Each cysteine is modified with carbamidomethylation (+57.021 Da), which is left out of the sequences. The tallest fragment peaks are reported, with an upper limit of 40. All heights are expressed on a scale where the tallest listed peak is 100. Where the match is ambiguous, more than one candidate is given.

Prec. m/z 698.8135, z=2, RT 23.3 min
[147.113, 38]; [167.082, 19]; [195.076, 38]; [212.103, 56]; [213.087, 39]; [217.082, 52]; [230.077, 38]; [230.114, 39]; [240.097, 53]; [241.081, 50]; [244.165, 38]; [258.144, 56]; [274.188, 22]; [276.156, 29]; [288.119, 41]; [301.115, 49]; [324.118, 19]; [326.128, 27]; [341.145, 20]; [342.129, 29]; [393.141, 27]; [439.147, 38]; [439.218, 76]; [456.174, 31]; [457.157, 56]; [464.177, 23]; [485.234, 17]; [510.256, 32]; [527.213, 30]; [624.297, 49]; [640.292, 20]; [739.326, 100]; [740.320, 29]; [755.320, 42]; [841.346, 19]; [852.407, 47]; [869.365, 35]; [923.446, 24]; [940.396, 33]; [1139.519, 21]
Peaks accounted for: 147.113 = y(1) | 276.156 = y(2) | 439.218 = y(3) | 510.256 = y(4) | 624.297 = y(5) | 739.326 = y(6) | 852.407 = y(7) | 923.446 = y(8) | 1139.519 = y(10) | 258.144 = y(2)-H2O | 240.097 = b(2)-H2O | 241.081 = b(2)-NH3 | 341.145 = b(3)-H2O | 342.129 = b(3)-NH3 | 456.174 = b(4)-H2O | 457.157 = b(4)-NH3 | 527.213 = b(5)-H2O | 640.292 = b(6)-H2O | 755.320 = b(7)-H2O | 869.365 = b(8)-H2O | 940.396 = b(9)-H2O | 230.114 = a(2) | 217.082 = int(TD) | 230.077 = int(DN) | 288.119 = int(TDA) | 301.115 = int(DNA) | 464.177 = int(DNAY)
Proposed peptide: QETDAIDNAYEK
Match probability: 99%
Mods: none | Share of listed intensity explained: 74% | Backbone bonds with an ion: 9 of 11 | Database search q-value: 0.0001 | Source protein: V-type proton ATPase subunit E (MMYC01_210059, A0A175VQJ7) | Location: 52-63 | Species: Madurella mycetomatis | Observed mass: 1395.612 Da

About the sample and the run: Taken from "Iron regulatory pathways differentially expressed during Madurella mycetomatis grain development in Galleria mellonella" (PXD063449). Sample from Madurella mycetomatis. Conditions of this sample: strain: MM55; material: mycelia; treatment: iron limitation; time: 7 days; medium: iron-deplete yeast nitrogen base with glucose and glutamine, pH 6.5; extract: SDS lysate, FASP tryptic digest. Peptides were generated by digestion with trypsin. Fragmentation by HCD; spectra measured on Q Exactive.